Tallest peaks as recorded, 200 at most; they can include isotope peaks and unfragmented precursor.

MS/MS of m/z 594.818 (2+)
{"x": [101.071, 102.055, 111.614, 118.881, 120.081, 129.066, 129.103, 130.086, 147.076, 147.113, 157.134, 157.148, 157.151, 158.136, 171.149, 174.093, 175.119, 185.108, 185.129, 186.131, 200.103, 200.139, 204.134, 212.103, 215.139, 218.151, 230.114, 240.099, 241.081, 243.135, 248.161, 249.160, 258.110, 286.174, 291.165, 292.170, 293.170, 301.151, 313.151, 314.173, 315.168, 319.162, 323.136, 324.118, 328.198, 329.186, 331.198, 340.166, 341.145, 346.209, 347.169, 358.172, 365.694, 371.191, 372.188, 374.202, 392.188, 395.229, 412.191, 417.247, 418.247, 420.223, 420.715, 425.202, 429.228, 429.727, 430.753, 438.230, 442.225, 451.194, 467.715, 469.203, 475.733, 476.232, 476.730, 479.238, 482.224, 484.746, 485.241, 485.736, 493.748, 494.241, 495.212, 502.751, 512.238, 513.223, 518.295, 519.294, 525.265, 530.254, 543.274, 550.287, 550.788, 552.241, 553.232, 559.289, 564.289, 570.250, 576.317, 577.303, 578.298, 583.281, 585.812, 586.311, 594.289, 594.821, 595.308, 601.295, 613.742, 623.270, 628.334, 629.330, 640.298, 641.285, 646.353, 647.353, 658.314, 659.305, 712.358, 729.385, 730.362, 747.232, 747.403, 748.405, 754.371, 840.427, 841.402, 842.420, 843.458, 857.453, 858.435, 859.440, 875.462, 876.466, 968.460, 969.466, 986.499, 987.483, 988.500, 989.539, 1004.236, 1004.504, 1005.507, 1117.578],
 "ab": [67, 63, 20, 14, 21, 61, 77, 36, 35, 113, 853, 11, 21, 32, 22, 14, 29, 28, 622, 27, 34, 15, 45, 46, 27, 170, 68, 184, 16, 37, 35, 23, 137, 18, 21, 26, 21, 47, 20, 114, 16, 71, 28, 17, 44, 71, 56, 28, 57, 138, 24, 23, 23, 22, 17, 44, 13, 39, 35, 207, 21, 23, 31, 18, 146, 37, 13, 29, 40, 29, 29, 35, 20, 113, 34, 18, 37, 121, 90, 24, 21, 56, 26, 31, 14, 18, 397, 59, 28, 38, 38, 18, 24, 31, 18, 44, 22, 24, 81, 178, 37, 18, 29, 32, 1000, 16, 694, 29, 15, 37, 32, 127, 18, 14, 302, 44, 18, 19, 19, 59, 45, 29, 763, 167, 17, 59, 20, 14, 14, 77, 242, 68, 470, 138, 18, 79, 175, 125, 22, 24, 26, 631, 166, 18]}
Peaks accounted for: y1 +K at 147.113, y2 +A at 218.151, y3 +Q at 346.209, y4 +A at 417.247, y5 +T at 518.295, y6 +Q at 646.353, y7 +T at 747.403, y7^2+ at 374.202, y8 +Q at 875.462, y8^2+ at 438.230, y9 +E at 1004.504, y9^2+ at 502.751, y10 +L at 1117.578, b2 +AL at 185.129, b3 +E at 314.173, b5 +QT at 543.274, y1-H2O at 129.103, y1-NH3 at 130.086, y2-H2O at 200.139, y3-H2O at 328.198, y3-NH3 at 329.186, y6-NH3 at 629.330, y6-NH3^2+ at 315.168, y7-H2O at 729.385, y7-NH3^2+ at 365.694, y8-H2O at 857.453, y8-NH3 at 858.435, y8-H2O^2+ at 429.228, y9-H2O at 986.499, y9-NH3 at 987.483, y9-H2O^2+ at 493.748, y9-NH3^2+ at 494.241, y10-H2O^2+ at 550.287, y10-NH3^2+ at 550.788, b4-NH3 at 425.202, b5-H2O at 525.265, b7-H2O at 754.371, a2 at 157.134, a3 at 286.174, p-H2O^2+ at 585.812, int AQ at 200.103, int QT-H2O at 212.103, int LE-CO at 215.139, int QT at 230.114, int EQ-H2O at 240.099, int LE at 243.135, int EQ at 258.110, int QTA at 301.151, int QTQ at 358.172, int LEQ at 371.191, int TAQA at 372.188, immonium Q at 101.071, immonium E at 102.055, a2 isotope at 158.136, b2 isotope at 186.131, y4 isotope at 418.247, y8-H2O^2+ isotope at 429.727, y5 isotope at 519.294, p-H2O^2+ isotope at 586.311, y6 isotope at 647.353, y7 isotope at 748.405, y8-NH3 isotope at 859.440, y8 isotope at 876.466, y9 isotope at 1005.507
Leading candidate: ALEQTQTAQAK
Probability: 0.99
Modifications: none
Formula: C49H85N15O19
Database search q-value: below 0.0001
Species: Nitratidesulfovibrio vulgaris

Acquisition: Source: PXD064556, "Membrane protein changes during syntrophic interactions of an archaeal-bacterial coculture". Organisms in this study: Nitratidesulfovibrio vulgaris str. Hildenborough and Methanococcus maripaludis S2. Sample conditions: material: whole cells; medium: CCMA medium, anaerobic, 37 °C; time: stationary phase. The digesting enzyme was trypsin. Mass spectrometer Orbitrap Exploris 480, fragmentation HCD.